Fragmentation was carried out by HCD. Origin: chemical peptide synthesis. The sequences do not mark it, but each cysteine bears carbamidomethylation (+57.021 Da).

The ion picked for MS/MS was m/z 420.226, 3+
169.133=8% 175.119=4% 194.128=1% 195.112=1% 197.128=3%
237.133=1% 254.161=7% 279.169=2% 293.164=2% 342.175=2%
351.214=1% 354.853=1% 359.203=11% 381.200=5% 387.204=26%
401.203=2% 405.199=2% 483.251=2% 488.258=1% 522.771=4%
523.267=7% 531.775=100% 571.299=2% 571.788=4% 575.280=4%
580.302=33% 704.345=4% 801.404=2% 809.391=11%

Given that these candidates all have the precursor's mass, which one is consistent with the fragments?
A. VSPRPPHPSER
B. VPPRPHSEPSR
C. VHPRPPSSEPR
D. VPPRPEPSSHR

(B)

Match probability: 99%
Ion assignments: y9^2 = 531.775; y10^2 = 580.302; y10^3 = 387.204; y3 = 359.203; y7 = 809.391; a2 = 169.133; internal PR = 254.161; y9-NH3^2 = 523.267; y1 = 175.119; internal PRPHSE = 704.345; y9-H2O^2 = 522.771; y10-NH3^2 = 571.788; y5 = 575.280; b2 = 197.128; y7^2 = 405.199; y8^2 = 483.251; y10-H2O^2 = 571.299; y3-NH3 = 342.175; y9^3 = 354.853; internal PP = 195.112; internal PPR = 351.214